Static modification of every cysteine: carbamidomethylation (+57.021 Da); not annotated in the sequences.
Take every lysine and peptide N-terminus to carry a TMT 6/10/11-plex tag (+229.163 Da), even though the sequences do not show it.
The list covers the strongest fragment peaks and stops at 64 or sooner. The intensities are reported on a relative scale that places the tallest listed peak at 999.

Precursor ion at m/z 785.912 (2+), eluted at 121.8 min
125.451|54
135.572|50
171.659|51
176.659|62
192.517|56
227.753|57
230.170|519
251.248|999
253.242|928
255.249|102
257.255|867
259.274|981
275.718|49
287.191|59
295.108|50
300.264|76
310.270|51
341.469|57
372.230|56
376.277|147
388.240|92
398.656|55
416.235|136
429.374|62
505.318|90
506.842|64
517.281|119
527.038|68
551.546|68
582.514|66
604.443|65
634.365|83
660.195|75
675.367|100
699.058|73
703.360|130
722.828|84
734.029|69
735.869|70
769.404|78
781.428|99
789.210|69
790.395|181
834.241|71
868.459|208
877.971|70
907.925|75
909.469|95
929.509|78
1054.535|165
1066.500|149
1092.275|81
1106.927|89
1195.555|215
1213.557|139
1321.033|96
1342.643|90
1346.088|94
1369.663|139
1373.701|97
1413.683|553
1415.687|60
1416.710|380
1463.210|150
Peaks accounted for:
ion	m/z
y1 +K	376.28
y2 +E	505.32
y3 +E	634.37
y4 +F	781.43
y5 +S	868.46
y6 +W	1054.54
b1 +G	287.19
b2 +E	416.24
b3 +T	517.28
b4 +W	703.36
b5 +S	790.40
b7 +FE	1066.50
b8 +E	1195.56
a2	388.24
a4	675.37
whole tag	230.17
Potential peptides:
#1 GETWSFEEK 0.99
Modifications: only the fixed ones | Theoretical neutral mass: 1569.8081 Da | Explained intensity: 24% | Cleavages seen: 8 of 8 | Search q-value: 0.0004 | Neutral mass: 1569.809 Da

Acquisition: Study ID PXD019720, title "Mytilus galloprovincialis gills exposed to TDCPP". Source organism: Mytilus galloprovincialis. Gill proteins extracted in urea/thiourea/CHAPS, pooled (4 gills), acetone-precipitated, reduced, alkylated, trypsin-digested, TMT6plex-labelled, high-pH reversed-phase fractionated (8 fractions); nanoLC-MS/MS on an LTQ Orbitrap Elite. Sample conditions: run type: fraction series; material: gills; mixed conditions: control, solvent control (acetone) and TDCPP 10 µg/L at 7 and 28 days; extract: high pH reversed-phase peptide fraction; fraction: fraction 3. The digest was prepared with trypsin. Spectrometer: LTQ Orbitrap Elite.